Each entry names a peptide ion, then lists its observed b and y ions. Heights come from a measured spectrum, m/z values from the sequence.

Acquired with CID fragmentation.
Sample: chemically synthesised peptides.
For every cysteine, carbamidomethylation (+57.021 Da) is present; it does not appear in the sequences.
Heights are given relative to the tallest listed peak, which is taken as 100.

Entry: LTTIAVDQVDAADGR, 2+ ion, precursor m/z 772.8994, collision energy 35
```
[215.139,1] <b2>
[232.140,8] <y2>
[316.187,2] <b3>
[347.167,12] <y3>
[352.172,2] <y7++>
[416.201,1] <y8++>
[418.204,10] <y4>
[429.271,4] <b4>
[473.715,1] <y9++>
[489.242,18] <y5>
[500.308,9] <b5>
[523.249,1] <y10++>
[558.768,3] <y11++>
[599.376,14] <b6>
[604.269,49] <y6>
[615.310,4] <y12++>
[665.833,19] <y13++>
[703.337,27] <y7>
[714.403,11] <b7>
[716.357,3] <y14++>
[831.396,21] <y8>
[842.462,8] <b8>
[941.530,13] <b9>
[946.422,100] <y9>
[1045.491,59] <y10>
[1056.557,10] <b10>
[1116.528,52] <y11>
[1127.594,5] <b11>
[1198.631,7] <b12>
[1229.612,5] <y12>
[1313.658,8] <b13>
[1330.660,3] <y13>
[1370.680,1] <b14>
[1431.707,1] <y14>
```

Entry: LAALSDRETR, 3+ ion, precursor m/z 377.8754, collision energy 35
```
[175.119,1] <y1>
[185.128,11] <b2>
[203.108,1] <y3++>
[256.166,2] <b3>
[276.167,2] <y2>
[281.159,1] <y4++>
[338.672,1] <y5++>
[364.208,1] <b7++>
[369.250,1] <b4>
[382.188,1] <y6++>
[405.209,1] <y3>
[428.730,1] <b8++>
[438.730,8] <y7++>
[474.249,100] <y8++>
[479.254,1] <b9++>
[509.767,32] <y9++>
[561.310,1] <y4>
[571.309,1] <b6>
[727.410,1] <b7>
[763.369,1] <y6>
[856.452,1] <b8>
```

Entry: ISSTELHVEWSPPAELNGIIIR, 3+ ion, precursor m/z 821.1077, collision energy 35
```
[286.200,1] <y5++>
[288.155,1] <b3>
[288.203,1] <y2>
[343.221,1] <y6++>
[389.203,1] <b4>
[401.287,2] <y3>
[434.232,1] <b8++>
[464.285,1] <y8++>
[498.753,1] <b9++>
[499.803,1] <y9++>
[514.371,2] <y4>
[518.246,1] <b5>
[548.330,3] <y10++>
[571.393,3] <y5>
[596.856,100] <y11++>
[631.330,1] <b6>
[635.309,2] <b11++>
[640.372,6] <y12++>
[683.836,4] <b12++>
[685.436,5] <y6>
[732.362,2] <b13++>
[733.412,3] <y13++>
[767.880,4] <b14++>
[768.389,4] <b7>
[798.520,7] <y7>
[847.467,1] <y15++>
[867.457,2] <b8>
[888.944,2] <b16++>
[915.997,2] <y16++>
[927.562,4] <y8>
[945.965,4] <b17++>
[972.539,1] <y17++>
[996.500,3] <b9>
[998.599,1] <y9>
[1087.560,2] <b20++>
[1087.584,2] <y19++>
[1095.652,9] <y10>
[1131.100,5] <y20++>
[1144.102,2] <b21++>
[1174.616,2] <y21++>
[1182.579,6] <b10>
[1192.705,5] <y11>
[1269.611,28] <b11>
[1279.737,1] <y12>
[1366.664,1] <b12>
[1594.859,1] <y14>
```

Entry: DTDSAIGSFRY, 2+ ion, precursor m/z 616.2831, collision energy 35
```
[182.081,3] <y1>
[217.082,4] <b2>
[315.156,1] <y5++>
[332.109,3] <b3>
[338.182,9] <y2>
[371.698,1] <y6++>
[407.216,1] <y7++>
[419.141,5] <b4>
[485.251,16] <y3>
[490.178,26] <b5>
[508.246,5] <y9++>
[525.746,52] <b10++>
[558.770,1] <y10++>
[572.283,18] <y4>
[603.262,55] <b6>
[629.304,100] <y5>
[660.284,11] <b7>
[742.388,47] <y6>
[747.316,8] <b8>
[813.425,9] <y7>
[894.384,3] <b9>
[900.457,6] <y8>
[1015.484,7] <y9>
[1050.485,19] <b10>
```

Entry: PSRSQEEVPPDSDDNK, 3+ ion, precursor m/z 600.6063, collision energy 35
```
[171.100,1] <b3++>
[185.092,1] <b2>
[261.156,6] <y2>
[278.646,1] <b5++>
[341.193,1] <b3>
[343.167,3] <b6++>
[347.138,1] <y6++>
[376.183,1] <y3>
[395.664,1] <y7++>
[407.688,18] <b7++>
[428.225,1] <b4>
[444.191,100] <y8++>
[457.222,53] <b8++>
[493.725,3] <y9++>
[505.749,13] <b9++>
[554.275,1] <b10++>
[556.284,2] <b5>
[558.246,1] <y10++>
[578.242,3] <y5>
[611.789,1] <b11++>
[655.305,1] <b12++>
[685.326,1] <b6>
[693.269,1] <y6>
[712.818,1] <b13++>
[730.313,1] <y13++>
[770.332,8] <b14++>
[790.321,14] <y7>
[808.363,1] <y14++>
[814.369,8] <b7>
[827.353,1] <b15++>
[851.879,1] <y15++>
[887.374,42] <y8>
[913.437,64] <b8>
[986.443,2] <y9>
[1010.490,1] <b9>
[1115.485,1] <y10>
[1372.586,1] <y12>
```

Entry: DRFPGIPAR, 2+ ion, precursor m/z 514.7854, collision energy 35
```
[175.119,4] <y1>
[246.156,1] <y2>
[257.161,1] <y5++>
[258.632,1] <b4++>
[272.135,5] <b2>
[287.143,1] <b5++>
[305.687,2] <y6++>
[343.209,5] <y3>
[379.221,1] <y7++>
[392.211,1] <b7++>
[419.204,3] <b3>
[427.730,1] <b8++>
[456.293,1] <y4>
[457.272,100] <y8++>
[573.278,1] <b5>
[610.367,15] <y6>
[686.362,10] <b6>
[757.436,11] <y7>
[783.415,1] <b7>
[854.452,6] <b8>
[913.537,1] <y8>
```

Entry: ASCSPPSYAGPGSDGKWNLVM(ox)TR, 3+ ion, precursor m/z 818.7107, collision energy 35
```
[276.167,1] <y2>
[318.181,1] <y5++>
[319.107,1] <b3>
[375.202,1] <y6++>
[406.139,3] <b4>
[423.202,1] <y3>
[468.242,1] <y7++>
[503.192,1] <b5>
[522.270,1] <y4>
[532.289,1] <y8++>
[560.800,2] <y9++>
[600.245,1] <b6>
[618.314,1] <y10++>
[635.354,1] <y5>
[687.277,1] <b7>
[690.340,1] <y12++>
[738.867,4] <y13++>
[749.397,1] <y6>
[760.328,5] <b16++>
[767.378,9] <y14++>
[802.896,8] <y15++>
[850.340,1] <b8>
[853.367,1] <b17++>
[884.428,3] <y16++>
[910.389,1] <b18++>
[921.377,2] <b9>
[927.944,2] <y17++>
[935.477,1] <y7>
[966.931,1] <b19++>
[976.470,14] <y18++>
[978.399,2] <b10>
[1016.465,2] <b20++>
[1024.997,100] <y19++>
[1063.572,1] <y8>
[1068.513,41] <y20++>
[1075.451,1] <b11>
[1120.593,1] <y9>
[1132.473,1] <b12>
[1140.507,1] <b22++>
[1148.528,4] <y21++>
[1219.505,1] <b13>
[1235.620,1] <y10>
[1334.532,1] <b14>
[1379.674,1] <y12>
[1391.553,1] <b15>
[1476.726,1] <y13>
[1519.648,1] <b16>
[1533.748,1] <y14>
[1604.785,1] <y15>
[1854.880,1] <y17>
```

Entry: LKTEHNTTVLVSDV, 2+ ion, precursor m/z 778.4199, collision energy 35
```
[233.113,2] <y2>
[242.186,1] <b2>
[320.145,8] <y3>
[343.234,1] <b3>
[419.214,6] <y4>
[463.241,1] <b8++>
[472.277,1] <b4>
[512.775,4] <b9++>
[532.298,12] <y5>
[569.317,21] <b10++>
[607.307,1] <y11++>
[609.336,11] <b5>
[618.851,100] <b11++>
[631.366,6] <y6>
[662.367,34] <b12++>
[719.880,77] <b13++>
[721.878,6] <y13++>
[723.378,6] <b6>
[732.414,4] <y7>
[824.426,6] <b7>
[833.461,1] <y8>
[925.474,5] <b8>
[947.504,2] <y9>
[1024.542,37] <b9>
[1084.563,2] <y10>
[1137.626,18] <b10>
[1213.606,1] <y11>
[1236.695,18] <b11>
[1314.654,3] <y12>
[1323.727,1] <b12>
[1442.749,1] <y13>
```

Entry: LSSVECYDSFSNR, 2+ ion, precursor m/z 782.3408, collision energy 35
```
[288.155,1] <b3>
[289.162,8] <y2>
[363.164,1] <y6++>
[376.194,33] <y3>
[387.224,4] <b4>
[444.696,1] <y7++>
[516.266,8] <b5>
[523.262,27] <y4>
[524.711,7] <y8++>
[589.233,12] <y9++>
[610.294,55] <y5>
[638.767,5] <y10++>
[676.297,8] <b6>
[682.283,34] <y11++>
[725.321,72] <y6>
[839.360,9] <b7>
[888.385,54] <y7>
[954.387,24] <b8>
[1041.419,5] <b9>
[1048.415,100] <y8>
[1177.458,97] <y9>
[1188.488,8] <b10>
[1275.520,3] <b11>
[1276.526,11] <y10>
[1363.558,9] <y11>
[1389.563,3] <b12>
[1450.590,1] <y12>
```

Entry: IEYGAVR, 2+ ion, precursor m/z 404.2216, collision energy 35
```
[175.119,2] <y1>
[201.627,1] <y4++>
[243.134,49] <b2>
[274.187,2] <y2>
[283.158,2] <y5++>
[345.224,1] <y3>
[347.680,1] <y6++>
[406.197,1] <b3>
[463.219,1] <b4>
[534.256,1] <b5>
[565.309,100] <y5>
[633.324,1] <b6>
[694.352,7] <y6>
```

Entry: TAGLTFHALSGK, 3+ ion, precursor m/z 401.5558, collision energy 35
```
[146.087,4] <y3++>
[147.113,1] <y1>
[173.092,79] <b2>
[202.629,1] <y4++>
[204.134,1] <y2>
[230.114,6] <b3>
[238.147,1] <y5++>
[291.166,4] <y3>
[306.677,6] <y6++>
[343.198,7] <b4>
[364.690,3] <b7++>
[380.211,8] <y7++>
[404.250,1] <y4>
[430.735,39] <y8++>
[444.245,1] <b5>
[475.287,9] <y5>
[487.277,31] <y9++>
[500.267,1] <b10++>
[528.777,2] <b11++>
[551.306,100] <y11++>
[591.314,1] <b6>
[612.346,6] <y6>
[759.415,4] <y7>
[799.410,1] <b8>
[860.462,4] <y8>
[973.547,1] <y9>
```

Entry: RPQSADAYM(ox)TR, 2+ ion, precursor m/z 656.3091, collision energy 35
```
[254.161,60] <b2>
[276.167,21] <y2>
[329.155,1] <y5++>
[382.220,11] <b3>
[422.187,1] <y7++>
[423.202,9] <y3>
[445.212,10] <b8++>
[465.703,1] <y8++>
[469.252,16] <b4>
[518.729,16] <b9++>
[529.732,2] <y9++>
[540.289,42] <b5>
[569.253,17] <b10++>
[578.259,30] <y10++>
[586.265,15] <y4>
[726.353,51] <b7>
[772.329,13] <y6>
[843.367,17] <y7>
[889.416,100] <b8>
[930.399,22] <y8>
[1036.452,61] <b9>
[1058.457,39] <y9>
[1137.499,30] <b10>
[1155.510,97] <y10>
```

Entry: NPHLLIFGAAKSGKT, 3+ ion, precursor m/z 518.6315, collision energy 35
```
[153.095,1] <y3++>
[175.085,1] <b3++>
[212.103,10] <b2>
[248.160,2] <y2>
[260.658,4] <y5++>
[288.169,2] <b5++>
[296.177,6] <y6++>
[305.182,2] <y3>
[349.162,5] <b3>
[360.206,26] <y8++>
[392.214,19] <y4>
[418.245,8] <b7++>
[433.740,32] <y9++>
[446.756,9] <b8++>
[462.246,13] <b4>
[482.274,21] <b9++>
[490.282,30] <y10++>
[520.309,2] <y5>
[546.824,68] <y11++>
[575.330,13] <b5>
[581.840,5] <b11++>
[591.346,27] <y6>
[603.366,92] <y12++>
[625.356,20] <b12++>
[653.867,7] <b13++>
[662.383,25] <y7>
[671.896,100] <y13++>
[688.414,29] <b6>
[717.914,42] <b14++>
[719.405,38] <y8>
[720.422,17] <y14++>
[835.482,7] <b7>
[866.473,15] <y9>
[892.504,5] <b8>
[963.541,4] <b9>
[979.557,2] <y10>
[1034.578,3] <b10>
[1092.641,2] <y11>
[1162.673,1] <b11>
[1205.725,1] <y12>
[1249.705,1] <b12>
[1306.727,1] <b13>
```